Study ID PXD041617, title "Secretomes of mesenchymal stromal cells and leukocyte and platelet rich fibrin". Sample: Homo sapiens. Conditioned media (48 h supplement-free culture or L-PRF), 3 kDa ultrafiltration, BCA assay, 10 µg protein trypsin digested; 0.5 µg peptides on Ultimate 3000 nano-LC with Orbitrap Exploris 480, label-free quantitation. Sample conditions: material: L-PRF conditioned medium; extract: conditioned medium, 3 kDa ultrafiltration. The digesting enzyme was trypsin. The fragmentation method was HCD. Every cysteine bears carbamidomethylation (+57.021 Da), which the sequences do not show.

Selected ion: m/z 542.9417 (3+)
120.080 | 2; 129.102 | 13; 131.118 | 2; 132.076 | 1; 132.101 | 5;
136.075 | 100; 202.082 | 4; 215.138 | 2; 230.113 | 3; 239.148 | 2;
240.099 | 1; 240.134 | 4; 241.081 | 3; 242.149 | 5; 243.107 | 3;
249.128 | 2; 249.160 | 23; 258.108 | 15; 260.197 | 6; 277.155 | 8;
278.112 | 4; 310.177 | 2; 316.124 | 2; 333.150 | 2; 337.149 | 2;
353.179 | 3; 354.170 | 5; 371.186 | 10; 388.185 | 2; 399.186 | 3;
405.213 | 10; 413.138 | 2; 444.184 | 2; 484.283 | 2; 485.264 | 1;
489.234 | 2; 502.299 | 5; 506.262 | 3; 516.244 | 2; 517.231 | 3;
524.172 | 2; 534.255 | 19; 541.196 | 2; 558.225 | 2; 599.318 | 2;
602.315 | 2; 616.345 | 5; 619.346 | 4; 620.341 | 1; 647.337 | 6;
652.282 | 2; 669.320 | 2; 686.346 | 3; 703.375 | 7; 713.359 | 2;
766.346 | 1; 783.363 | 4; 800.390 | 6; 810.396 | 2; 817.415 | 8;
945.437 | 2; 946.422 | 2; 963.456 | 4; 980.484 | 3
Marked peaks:
y1 +I 132.101
y2 +K 260.197
y4 +NQ 502.299
y5 +N 616.345
y6 +S 703.375
y7 +N 817.415
y8 +Y 980.484
b2 +YL 277.155
b3 +Q 405.213
b4 +E 534.255
b5 +I 647.337
b6 +Y 810.396
y5-NH3 599.318
y6-NH3 686.346
y7-NH3 800.390
y8-NH3 963.456
b3-NH3 388.185
b4-H2O 516.244
b4-NH3 517.231
a2 249.160
a4 506.262
a5 619.346
internal NS 202.082
internal QE-CO 230.113
internal QE-H2O 240.099
internal LQ 242.149
internal NQ 243.107
internal QE 258.108
internal YN 278.112
internal NSN 316.124
internal SNNQ 444.184
imm Y 136.075
ID: YLQEIYNSNNQKI
How sure: almost certain, 99%
Calculated monoisotopic mass: 1625.8049 Da
Mass error: -1.0 ppm
Bonds covered: 10 of 12
From protein: Fibrinogen gamma chain (FGG, P02679)
Taxon: Homo sapiens
Neutral mass: 1625.803 Da
Termini: one end was not made by the enzyme
Residues the ladder does not order: Y1-L2, N10-Q11